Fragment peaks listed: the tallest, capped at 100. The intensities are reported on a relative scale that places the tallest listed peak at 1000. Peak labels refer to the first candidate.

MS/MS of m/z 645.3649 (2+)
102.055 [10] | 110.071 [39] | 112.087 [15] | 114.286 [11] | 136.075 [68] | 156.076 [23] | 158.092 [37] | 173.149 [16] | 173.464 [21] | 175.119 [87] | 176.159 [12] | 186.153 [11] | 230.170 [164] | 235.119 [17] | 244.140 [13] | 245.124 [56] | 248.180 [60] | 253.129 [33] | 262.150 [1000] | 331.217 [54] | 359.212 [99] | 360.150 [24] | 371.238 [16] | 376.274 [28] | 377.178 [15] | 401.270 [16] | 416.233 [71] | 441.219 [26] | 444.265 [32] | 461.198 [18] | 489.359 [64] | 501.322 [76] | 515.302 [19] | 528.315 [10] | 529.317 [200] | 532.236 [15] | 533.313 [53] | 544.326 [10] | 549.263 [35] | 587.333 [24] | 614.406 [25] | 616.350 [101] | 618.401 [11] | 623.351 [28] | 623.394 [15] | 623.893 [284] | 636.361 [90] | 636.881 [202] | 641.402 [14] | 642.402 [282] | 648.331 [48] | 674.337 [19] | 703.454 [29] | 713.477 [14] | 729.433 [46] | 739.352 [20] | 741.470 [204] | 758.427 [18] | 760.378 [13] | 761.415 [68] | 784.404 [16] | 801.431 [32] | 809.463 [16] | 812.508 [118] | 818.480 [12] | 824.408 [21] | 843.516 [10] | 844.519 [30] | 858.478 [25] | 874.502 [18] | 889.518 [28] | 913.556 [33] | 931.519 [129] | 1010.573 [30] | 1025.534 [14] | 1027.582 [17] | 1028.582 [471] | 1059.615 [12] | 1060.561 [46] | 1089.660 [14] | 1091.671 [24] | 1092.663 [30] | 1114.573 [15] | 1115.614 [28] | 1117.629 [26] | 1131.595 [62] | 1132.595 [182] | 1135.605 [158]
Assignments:
175.119,y1 +R
262.150,y2 +S
377.178,y3 +D
549.263,y5 +AT
648.331,y6 +V
761.415,y7 +I
874.502,y8 +I
931.519,y9 +G
359.212,b1 +(tmt)-E
416.233,b2 +G
529.317,b3 +I
642.402,b4 +I
741.470,b5 +V
812.508,b6 +A
913.556,b7 +T
1028.582,b8 +D
1115.614,b9 +S
158.092,y1-17
244.140,y2-18
245.124,y2-17
360.150,y3-17
461.198,y4-17
532.236,y5-17
1010.573,b8-18
331.217,a1
501.322,a3
614.406,a4
713.477,a5
636.361,precursor-18(2+)
102.055,Imm-E
112.087,Imm-R-17
230.170,cleaved tag
Shortlist:
  (tmt)-EGIIVATDSR (0.99)
PTMs: a TMT 6/10/11-plex tag on the N-terminus | Formula: C52[13C]4H97N14[15N]O19 | Calculated mass: 1288.7190 Da | Explained intensity: 62% | Bonds covered: 9 of 9 | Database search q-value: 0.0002 | From protein: Proteasome subunit beta (CTHT_0059780, G0SEU9) | Protein's organism: Chaetomium thermophilum | Observed mass: 1288.715 Da | Residues whose order the peaks leave open: none

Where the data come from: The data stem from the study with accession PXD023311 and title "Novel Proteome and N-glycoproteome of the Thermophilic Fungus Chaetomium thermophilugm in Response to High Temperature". Taxonomy: Thermochaetoides thermophila. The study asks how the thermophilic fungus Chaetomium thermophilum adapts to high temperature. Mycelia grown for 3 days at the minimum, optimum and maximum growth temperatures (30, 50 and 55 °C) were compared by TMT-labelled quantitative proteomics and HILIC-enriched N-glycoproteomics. Experimental condition: strain: CGMCC 3.17990; material: mycelium; medium: CCM medium; time: 3 days growth; temperature: 30, 50 and 55 °C mixed in one TMT set; fraction: 10. For digestion, trypsin was used. Instrument and fragmentation method: Q Exactive Plus, HCD.